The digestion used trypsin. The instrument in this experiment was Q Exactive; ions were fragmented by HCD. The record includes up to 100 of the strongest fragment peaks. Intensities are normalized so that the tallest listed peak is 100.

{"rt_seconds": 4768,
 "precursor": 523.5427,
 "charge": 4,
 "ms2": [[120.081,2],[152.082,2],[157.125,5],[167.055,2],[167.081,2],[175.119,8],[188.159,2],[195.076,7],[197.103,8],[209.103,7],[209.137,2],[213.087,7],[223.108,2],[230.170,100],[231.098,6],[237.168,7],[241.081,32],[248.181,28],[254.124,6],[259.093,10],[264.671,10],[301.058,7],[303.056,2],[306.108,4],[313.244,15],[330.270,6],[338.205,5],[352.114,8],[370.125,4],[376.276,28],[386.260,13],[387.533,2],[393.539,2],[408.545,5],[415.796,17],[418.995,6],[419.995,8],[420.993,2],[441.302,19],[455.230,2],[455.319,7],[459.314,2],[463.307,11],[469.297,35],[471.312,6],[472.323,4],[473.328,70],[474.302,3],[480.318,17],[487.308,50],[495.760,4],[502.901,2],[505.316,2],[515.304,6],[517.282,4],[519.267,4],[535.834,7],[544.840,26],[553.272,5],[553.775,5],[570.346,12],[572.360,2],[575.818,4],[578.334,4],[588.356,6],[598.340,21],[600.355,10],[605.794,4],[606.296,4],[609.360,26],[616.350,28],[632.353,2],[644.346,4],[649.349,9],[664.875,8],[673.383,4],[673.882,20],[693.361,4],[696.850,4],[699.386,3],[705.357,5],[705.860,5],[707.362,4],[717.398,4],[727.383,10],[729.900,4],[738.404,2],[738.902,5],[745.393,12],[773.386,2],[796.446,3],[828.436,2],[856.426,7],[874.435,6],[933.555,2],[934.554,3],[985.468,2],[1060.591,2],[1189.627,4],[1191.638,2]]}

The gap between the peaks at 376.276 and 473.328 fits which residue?
The match is proline (P): gap 97.052, residue mass 97.053.

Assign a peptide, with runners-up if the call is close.
EK(+229.16)EEEEEEK(+229.16)PK(+229.16)
Conf.: 99%

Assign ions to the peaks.
230.17 intact tag | 231.10 int. EE-28 | 237.17 y2(2+) | 241.08 int. EE-18 | 259.09 int. EE | 376.28 y1 | 415.80 y3(2+) | 455.32 y2-18 | 459.31 a2 | 469.30 b2-18 | 471.31 y4-18(2+) | 473.33 y2 | 480.32 y4(2+) | 487.31 b2 | 535.83 y5-18(2+) | 544.84 y5(2+) | 588.36 a3 | 598.34 b3-18 | 600.36 y6-18(2+) | 609.36 y6(2+) | 616.35 b3 | 664.88 y7-18(2+) | 673.88 y7(2+) | 717.40 a4 | 727.38 b4-18 | 738.40 y8(2+) | 745.39 b4 | 856.43 b5-18 | 874.44 b5 | 985.47 b6-18

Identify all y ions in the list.
y1, y2, y3, y4, y5, y6, y7 and y8.

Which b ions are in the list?
b2, b3, b4 and b5.

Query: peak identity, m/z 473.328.
The ion observed at m/z 473.328 is y2. It represents the last 2 residues (PK), charge 1+.

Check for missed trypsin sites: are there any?
1, namely after K2.